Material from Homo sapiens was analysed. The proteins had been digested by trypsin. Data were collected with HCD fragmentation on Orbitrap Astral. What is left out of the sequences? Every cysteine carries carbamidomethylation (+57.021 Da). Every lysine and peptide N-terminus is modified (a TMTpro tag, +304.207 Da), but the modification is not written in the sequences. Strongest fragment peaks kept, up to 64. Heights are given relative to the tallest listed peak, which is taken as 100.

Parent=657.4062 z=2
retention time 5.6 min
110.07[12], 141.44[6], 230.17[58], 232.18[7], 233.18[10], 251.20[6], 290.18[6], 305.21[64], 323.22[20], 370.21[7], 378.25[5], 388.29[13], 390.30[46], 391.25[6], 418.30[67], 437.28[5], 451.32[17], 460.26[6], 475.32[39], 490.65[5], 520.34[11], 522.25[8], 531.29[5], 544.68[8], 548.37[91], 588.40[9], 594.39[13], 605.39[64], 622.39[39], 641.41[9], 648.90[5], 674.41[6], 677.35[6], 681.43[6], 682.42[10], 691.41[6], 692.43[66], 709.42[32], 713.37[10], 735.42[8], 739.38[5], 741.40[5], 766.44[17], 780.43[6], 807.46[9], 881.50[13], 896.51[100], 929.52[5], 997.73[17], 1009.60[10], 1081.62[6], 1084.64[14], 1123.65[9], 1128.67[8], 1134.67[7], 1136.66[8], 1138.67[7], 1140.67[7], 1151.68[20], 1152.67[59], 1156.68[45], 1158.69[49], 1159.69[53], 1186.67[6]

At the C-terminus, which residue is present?
Residue: lysine (K).

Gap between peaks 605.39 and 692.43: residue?
The residue mass of serine (S) is 87.03, which matches the gap of 87.04.

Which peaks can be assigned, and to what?
y1 (451.32), y2 (548.37), y3 (605.39), y4 (692.43), y6 (896.51), b1 (418.30), b2 (475.32), b3 (622.39), b4 (709.42), b5 (766.44), y4-H2O (674.41), b4-H2O (691.41), a1 (390.30), a3 (594.39), parent-NH3++ (648.90), intact tag (305.21)

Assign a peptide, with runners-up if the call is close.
{"IGFSGPK": "confident"}